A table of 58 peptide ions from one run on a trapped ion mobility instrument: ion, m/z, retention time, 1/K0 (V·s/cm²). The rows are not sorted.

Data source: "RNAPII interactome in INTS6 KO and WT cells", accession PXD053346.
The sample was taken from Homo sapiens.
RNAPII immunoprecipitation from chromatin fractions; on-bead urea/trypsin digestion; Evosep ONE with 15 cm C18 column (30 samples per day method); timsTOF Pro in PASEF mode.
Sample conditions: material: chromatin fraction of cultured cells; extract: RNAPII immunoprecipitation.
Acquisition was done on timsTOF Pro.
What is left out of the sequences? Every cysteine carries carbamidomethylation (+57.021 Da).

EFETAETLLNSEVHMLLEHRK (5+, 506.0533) RT 40.0 min; 1/K0 = 0.757
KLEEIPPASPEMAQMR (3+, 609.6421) RT 21.5 min; 1/K0 = 0.793
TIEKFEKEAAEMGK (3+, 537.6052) RT 17.6 min; 1/K0 = 0.825
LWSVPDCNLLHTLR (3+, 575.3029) RT 33.6 min; 1/K0 = 0.855
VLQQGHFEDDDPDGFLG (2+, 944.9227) RT 28.8 min; 1/K0 = 1.075
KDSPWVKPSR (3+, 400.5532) RT 8.8 min; 1/K0 = 0.724
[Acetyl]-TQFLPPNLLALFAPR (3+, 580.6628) RT 43.1 min; 1/K0 = 0.860
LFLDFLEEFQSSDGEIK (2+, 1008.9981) RT 42.8 min; 1/K0 = 1.183
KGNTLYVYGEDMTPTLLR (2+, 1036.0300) RT 31.0 min; 1/K0 = 1.197
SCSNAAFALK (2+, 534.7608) RT 17.3 min; 1/K0 = 0.835
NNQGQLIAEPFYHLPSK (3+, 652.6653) RT 28.1 min; 1/K0 = 0.901
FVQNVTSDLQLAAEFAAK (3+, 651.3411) RT 40.9 min; 1/K0 = 0.896
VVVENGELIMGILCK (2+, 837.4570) RT 39.2 min; 1/K0 = 1.066
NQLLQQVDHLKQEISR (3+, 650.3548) RT 29.0 min; 1/K0 = 0.856
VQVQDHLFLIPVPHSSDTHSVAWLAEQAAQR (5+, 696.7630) RT 35.4 min; 1/K0 = 0.954
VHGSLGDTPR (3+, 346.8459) RT 7.5 min; 1/K0 = 0.682
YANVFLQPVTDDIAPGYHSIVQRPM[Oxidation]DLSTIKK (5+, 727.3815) RT 31.4 min; 1/K0 = 0.911
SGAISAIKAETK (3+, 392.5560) RT 12.4 min; 1/K0 = 0.750
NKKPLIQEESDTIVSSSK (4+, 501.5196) RT 15.7 min; 1/K0 = 0.792
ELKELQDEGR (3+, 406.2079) RT 11.2 min; 1/K0 = 0.736
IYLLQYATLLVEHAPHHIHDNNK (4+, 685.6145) RT 36.8 min; 1/K0 = 0.892
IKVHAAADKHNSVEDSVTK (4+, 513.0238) RT 8.1 min; 1/K0 = 0.798
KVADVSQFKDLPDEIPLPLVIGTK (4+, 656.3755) RT 39.9 min; 1/K0 = 0.928
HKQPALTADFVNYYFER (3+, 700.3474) RT 30.3 min; 1/K0 = 0.886
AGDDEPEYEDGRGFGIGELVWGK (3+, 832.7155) RT 35.5 min; 1/K0 = 0.900
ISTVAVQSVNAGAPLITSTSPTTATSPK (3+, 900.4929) RT 28.9 min; 1/K0 = 1.116
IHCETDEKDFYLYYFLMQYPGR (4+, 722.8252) RT 41.1 min; 1/K0 = 0.837
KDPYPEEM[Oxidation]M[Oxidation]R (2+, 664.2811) RT 8.1 min; 1/K0 = 0.898
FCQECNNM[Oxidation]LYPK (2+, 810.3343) RT 16.1 min; 1/K0 = 1.034
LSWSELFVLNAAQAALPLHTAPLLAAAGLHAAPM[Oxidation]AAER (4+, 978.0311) RT 42.8 min; 1/K0 = 1.186
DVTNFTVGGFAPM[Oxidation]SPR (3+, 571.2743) RT 30.5 min; 1/K0 = 0.834
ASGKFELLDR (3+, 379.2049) RT 19.2 min; 1/K0 = 0.724
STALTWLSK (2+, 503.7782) RT 27.2 min; 1/K0 = 0.803
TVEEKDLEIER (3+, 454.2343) RT 14.8 min; 1/K0 = 0.764
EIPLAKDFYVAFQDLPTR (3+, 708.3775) RT 42.2 min; 1/K0 = 0.879
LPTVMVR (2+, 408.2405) RT 20.1 min; 1/K0 = 0.754
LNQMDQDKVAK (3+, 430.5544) RT 8.0 min; 1/K0 = 0.728
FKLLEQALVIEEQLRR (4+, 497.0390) RT 37.9 min; 1/K0 = 0.818
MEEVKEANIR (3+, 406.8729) RT 10.9 min; 1/K0 = 0.750
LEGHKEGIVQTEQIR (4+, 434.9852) RT 12.0 min; 1/K0 = 0.777
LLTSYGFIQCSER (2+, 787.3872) RT 28.3 min; 1/K0 = 1.012
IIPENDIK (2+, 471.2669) RT 14.5 min; 1/K0 = 0.791
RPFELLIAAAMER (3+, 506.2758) RT 36.6 min; 1/K0 = 0.810
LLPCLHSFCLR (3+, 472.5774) RT 29.5 min; 1/K0 = 0.741
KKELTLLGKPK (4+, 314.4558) RT 9.8 min; 1/K0 = 0.674
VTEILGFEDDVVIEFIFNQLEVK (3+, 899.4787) RT 43.0 min; 1/K0 = 1.074
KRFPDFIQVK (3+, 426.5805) RT 20.6 min; 1/K0 = 0.775
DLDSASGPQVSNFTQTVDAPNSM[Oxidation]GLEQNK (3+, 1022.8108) RT 28.2 min; 1/K0 = 1.011
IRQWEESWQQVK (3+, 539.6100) RT 20.8 min; 1/K0 = 0.792
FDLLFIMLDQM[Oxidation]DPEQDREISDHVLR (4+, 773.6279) RT 42.6 min; 1/K0 = 0.955
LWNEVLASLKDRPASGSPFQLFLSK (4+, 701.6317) RT 42.1 min; 1/K0 = 0.886
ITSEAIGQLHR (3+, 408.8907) RT 14.8 min; 1/K0 = 0.745
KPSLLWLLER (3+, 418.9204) RT 35.5 min; 1/K0 = 0.720
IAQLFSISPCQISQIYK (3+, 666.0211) RT 39.7 min; 1/K0 = 0.844
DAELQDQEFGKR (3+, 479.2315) RT 14.1 min; 1/K0 = 0.759
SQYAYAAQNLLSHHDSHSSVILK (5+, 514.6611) RT 23.3 min; 1/K0 = 0.822
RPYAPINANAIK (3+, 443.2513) RT 15.9 min; 1/K0 = 0.722
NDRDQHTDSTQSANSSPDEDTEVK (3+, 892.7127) RT 7.4 min; 1/K0 = 0.902